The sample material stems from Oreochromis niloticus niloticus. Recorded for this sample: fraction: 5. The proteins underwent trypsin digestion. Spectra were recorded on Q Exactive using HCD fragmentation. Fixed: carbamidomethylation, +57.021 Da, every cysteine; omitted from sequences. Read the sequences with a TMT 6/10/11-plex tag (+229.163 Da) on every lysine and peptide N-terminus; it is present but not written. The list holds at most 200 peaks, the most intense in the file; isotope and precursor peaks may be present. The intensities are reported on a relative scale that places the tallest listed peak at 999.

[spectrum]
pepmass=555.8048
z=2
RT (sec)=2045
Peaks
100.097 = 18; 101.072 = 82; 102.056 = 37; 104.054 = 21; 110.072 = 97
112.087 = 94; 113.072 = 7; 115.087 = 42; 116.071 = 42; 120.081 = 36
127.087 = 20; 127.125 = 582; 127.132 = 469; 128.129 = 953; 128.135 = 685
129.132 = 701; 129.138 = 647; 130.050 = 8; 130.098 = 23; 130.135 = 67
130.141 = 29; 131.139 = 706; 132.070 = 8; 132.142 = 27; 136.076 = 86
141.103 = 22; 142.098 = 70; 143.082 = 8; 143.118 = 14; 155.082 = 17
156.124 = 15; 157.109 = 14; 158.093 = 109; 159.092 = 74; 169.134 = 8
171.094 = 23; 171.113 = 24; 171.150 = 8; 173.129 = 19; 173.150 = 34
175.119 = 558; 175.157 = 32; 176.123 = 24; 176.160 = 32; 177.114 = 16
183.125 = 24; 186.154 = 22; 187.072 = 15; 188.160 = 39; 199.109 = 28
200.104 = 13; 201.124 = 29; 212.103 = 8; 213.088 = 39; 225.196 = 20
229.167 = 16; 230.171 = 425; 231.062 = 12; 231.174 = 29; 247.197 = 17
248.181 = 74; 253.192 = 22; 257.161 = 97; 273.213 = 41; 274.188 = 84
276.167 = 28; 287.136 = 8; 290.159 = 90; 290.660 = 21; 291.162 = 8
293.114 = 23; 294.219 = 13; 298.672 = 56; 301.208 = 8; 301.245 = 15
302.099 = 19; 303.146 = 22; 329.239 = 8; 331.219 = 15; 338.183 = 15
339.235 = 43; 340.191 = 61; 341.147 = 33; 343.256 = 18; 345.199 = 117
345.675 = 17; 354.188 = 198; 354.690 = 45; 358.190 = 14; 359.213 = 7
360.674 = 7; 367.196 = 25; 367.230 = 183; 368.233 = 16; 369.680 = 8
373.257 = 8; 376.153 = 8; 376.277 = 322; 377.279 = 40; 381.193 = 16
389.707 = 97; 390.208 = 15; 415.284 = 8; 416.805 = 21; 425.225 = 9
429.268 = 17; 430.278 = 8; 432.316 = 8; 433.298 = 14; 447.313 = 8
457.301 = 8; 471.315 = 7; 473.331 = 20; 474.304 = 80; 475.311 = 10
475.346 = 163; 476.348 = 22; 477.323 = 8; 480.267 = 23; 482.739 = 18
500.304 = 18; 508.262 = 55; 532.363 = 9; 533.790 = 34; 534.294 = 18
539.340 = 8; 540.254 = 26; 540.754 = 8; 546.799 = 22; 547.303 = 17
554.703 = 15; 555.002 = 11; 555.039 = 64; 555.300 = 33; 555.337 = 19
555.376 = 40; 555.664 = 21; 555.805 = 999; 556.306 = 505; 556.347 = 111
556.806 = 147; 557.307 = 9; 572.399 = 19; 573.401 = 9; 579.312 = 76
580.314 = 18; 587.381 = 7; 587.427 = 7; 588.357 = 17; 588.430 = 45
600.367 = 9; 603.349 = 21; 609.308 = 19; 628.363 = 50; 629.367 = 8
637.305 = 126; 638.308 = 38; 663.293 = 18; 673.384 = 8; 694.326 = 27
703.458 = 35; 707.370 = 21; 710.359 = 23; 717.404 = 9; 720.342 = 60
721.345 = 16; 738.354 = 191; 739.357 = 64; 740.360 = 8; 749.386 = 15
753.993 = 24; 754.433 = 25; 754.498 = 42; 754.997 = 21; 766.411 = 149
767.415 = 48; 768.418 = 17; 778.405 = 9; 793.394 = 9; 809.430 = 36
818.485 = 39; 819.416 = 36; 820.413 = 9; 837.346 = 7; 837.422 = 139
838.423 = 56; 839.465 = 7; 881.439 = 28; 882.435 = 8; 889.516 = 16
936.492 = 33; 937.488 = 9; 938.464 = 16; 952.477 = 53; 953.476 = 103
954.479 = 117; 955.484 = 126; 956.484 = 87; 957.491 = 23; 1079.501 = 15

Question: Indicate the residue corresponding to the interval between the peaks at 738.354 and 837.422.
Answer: Between the peaks lies a gap of 99.068, matching valine (V), for which the residue mass is 99.068.

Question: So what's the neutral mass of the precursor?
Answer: 1109.595 Da, which is the difference m/z − 1.00728 multiplied by 2.

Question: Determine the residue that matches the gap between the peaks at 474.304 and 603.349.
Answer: Here the gap is 129.045, a match for glutamate (E) with its residue mass of 129.043.

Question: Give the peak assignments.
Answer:
* 175.119 = y1
* 274.188 = y2
* 373.257 = y3
* 474.304 = y4
* 603.349 = y5
* 766.411 = y6
* 345.199 = b1
* 508.262 = b2
* 637.305 = b3
* 738.354 = b4
* 837.422 = b5
* 936.492 = b6
* 157.109 = y1-H2O
* 158.093 = y1-NH3
* 257.161 = y2-NH3
* 749.386 = y6-NH3
* 720.342 = b4-H2O
* 819.416 = b5-H2O
* 480.267 = a2
* 609.308 = a3
* 710.359 = a4
* 809.430 = a5
* 546.799 = prec-H2O^2+
* 555.805 = prec^2+
* 102.056 = immonium E
* 112.087 = immonium R-NH3
* 136.076 = immonium Y
* 230.171 = whole tag
* 127.125 = reporter ion
* 127.132 = reporter ion
* 128.129 = reporter ion
* 128.135 = reporter ion
* 129.132 = reporter ion
* 129.138 = reporter ion
* 130.135 = reporter ion
* 130.141 = reporter ion
* 131.139 = reporter ion
* 132.142 = reporter ion isotope
* 176.123 = y1 isotope
* 231.174 = whole tag isotope
* 475.311 = y4 isotope
* 547.303 = prec-H2O^2+ isotope
* 556.306 = prec^2+ isotope
* 556.806 = prec^2+ 2nd isotope
* 557.307 = prec^2+ 3rd isotope
* 638.308 = b3 isotope
* 721.345 = b4-H2O isotope
* 739.357 = b4 isotope
* 740.360 = b4 2nd isotope
* 767.415 = y6 isotope
* 768.418 = y6 2nd isotope
* 820.413 = b5-H2O isotope
* 838.423 = b5 isotope
* 937.488 = b6 isotope

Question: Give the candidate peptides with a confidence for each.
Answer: DYETVVR
Confidence: 99%

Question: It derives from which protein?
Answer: Serine/threonine-protein phosphatase (PPP5C, A0A669EX23), residues 110 to 116.

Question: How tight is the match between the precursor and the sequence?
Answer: Theoretical m/z = 555.8033, thus error = +2.8 ppm.

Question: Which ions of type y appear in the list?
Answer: y1, y2, y3, y4, y5 and y6.

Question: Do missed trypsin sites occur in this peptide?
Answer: No site was missed.